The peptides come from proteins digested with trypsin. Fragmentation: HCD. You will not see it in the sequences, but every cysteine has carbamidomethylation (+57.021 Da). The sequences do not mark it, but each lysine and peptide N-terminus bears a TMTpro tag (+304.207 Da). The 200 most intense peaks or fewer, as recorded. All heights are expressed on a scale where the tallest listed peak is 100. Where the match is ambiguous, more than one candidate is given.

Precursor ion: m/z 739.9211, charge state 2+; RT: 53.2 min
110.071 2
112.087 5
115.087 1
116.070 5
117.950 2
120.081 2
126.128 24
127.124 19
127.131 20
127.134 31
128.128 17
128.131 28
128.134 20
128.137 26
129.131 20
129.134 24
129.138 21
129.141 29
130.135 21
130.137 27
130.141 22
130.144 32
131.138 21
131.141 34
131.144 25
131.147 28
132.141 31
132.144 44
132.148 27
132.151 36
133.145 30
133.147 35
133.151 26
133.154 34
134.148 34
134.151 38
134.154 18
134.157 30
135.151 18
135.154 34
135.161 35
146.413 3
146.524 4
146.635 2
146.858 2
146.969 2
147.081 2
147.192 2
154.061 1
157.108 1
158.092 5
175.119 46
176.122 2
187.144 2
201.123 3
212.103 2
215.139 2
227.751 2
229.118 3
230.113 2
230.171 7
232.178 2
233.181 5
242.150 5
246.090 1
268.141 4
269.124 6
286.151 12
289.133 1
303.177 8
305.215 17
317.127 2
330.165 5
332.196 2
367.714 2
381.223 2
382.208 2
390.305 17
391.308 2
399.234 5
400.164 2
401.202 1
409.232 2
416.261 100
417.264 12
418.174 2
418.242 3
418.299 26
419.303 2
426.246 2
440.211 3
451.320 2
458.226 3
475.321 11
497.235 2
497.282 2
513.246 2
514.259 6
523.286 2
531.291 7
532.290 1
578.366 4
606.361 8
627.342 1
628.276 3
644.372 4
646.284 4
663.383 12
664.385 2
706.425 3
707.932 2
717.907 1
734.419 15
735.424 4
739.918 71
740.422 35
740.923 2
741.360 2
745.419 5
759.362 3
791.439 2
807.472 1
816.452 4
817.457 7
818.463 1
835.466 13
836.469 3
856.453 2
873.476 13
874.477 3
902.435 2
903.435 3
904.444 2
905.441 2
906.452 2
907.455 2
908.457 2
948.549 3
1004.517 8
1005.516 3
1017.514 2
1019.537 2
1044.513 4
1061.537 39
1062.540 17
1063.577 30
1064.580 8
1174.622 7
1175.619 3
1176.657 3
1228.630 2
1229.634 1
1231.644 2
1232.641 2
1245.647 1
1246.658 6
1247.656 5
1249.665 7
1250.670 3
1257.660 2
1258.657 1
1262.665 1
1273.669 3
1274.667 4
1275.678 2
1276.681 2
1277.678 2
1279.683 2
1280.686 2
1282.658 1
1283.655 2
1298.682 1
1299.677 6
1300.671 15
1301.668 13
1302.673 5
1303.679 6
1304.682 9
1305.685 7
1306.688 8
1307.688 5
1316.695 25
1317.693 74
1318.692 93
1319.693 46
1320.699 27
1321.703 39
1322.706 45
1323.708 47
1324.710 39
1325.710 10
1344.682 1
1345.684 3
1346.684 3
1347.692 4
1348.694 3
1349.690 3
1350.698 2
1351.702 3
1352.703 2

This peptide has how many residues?
The peptide is 11 residues long.

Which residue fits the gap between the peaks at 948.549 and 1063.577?
The spacing comes out at 115.028. That corresponds to aspartate (D), residue mass 115.027.

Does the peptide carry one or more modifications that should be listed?
None to report.

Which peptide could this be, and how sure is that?
IGMGATLDIQR
Confidence in the match: 0.99
Lower-ranked matches: nothing close

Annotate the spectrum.
112.087 = imm. R-NH3, 126.128 = reporter ion, 127.124 = reporter ion, 127.131 = reporter ion, 127.134 = reporter ion, 128.128 = reporter ion, 128.131 = reporter ion, 128.134 = reporter ion, 128.137 = reporter ion, 129.131 = reporter ion, 129.134 = reporter ion, 129.138 = reporter ion, 129.141 = reporter ion, 130.135 = reporter ion, 130.137 = reporter ion, 130.141 = reporter ion, 130.144 = reporter ion, 131.138 = reporter ion, 131.141 = reporter ion, 131.144 = reporter ion, 131.147 = reporter ion, 132.141 = reporter ion, 132.144 = reporter ion, 132.148 = reporter ion, 132.151 = reporter ion, 133.145 = reporter ion, 133.147 = reporter ion, 133.151 = reporter ion, 133.154 = reporter ion, 134.148 = reporter ion, 134.151 = reporter ion, 134.154 = reporter ion, 134.157 = reporter ion, 135.151 = reporter ion, 135.154 = reporter ion, 135.161 = reporter ion, 157.108 = y1-H2O+, 158.092 = y1-NH3+, 175.119 = y1+, 176.122 = y1+ isotope, 187.144 = internal-TL-CO, 201.123 = internal-LD-CO, 212.103 = internal-GAT-H2O, 215.139 = internal-TL, 229.118 = internal-LD, 230.113 = internal-GAT, 242.150 = internal-IQ, 246.090 = internal-GMG, 286.151 = y2-NH3+, 303.177 = y2+, 305.215 = cleaved tag, 317.127 = internal-GMGA, 330.165 = internal-TLD, 390.305 = a1+, 391.308 = a1+ isotope, 399.234 = y3-NH3+, 401.202 = internal-ATLD, 416.261 = y3+, 417.264 = y3+ isotope, 418.299 = b1+, 419.303 = b1+ isotope, 475.321 = b2+, 514.259 = y4-NH3+, 531.291 = y4+, 532.290 = y4+ isotope, 578.366 = a3+, 606.361 = b3+, 627.342 = y5-NH3+, 644.372 = y5+, 663.383 = b4+, 664.385 = b4+ isotope, 706.425 = a5+, 734.419 = b5+, 735.424 = b5+ isotope, 739.918 = p++, 740.422 = p++ isotope, 740.923 = p++ 2nd isotope, 745.419 = y6+, 807.472 = a6+, 816.452 = y7+, 817.457 = b6-H2O+, 818.463 = b6-H2O+ isotope, 835.466 = b6+, 836.469 = b6+ isotope, 856.453 = y8-NH3+, 873.476 = y8+, 874.477 = y8+ isotope, 948.549 = b7+, 1004.517 = y9+, 1005.516 = y9+ isotope, 1044.513 = y10-NH3+, 1061.537 = y10+, 1062.540 = y10+ isotope, 1063.577 = b8+, 1064.580 = b8+ isotope, 1176.657 = b9+

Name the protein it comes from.
Ubiquitin-associated domain-containing protein 2 (UBAC2, Q8NBM4), residues 233 to 243.

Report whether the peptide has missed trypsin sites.
Missed cleavages: none.

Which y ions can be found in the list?
y1, y2, y3, y4, y5, y6, y7, y8, y9 and y10.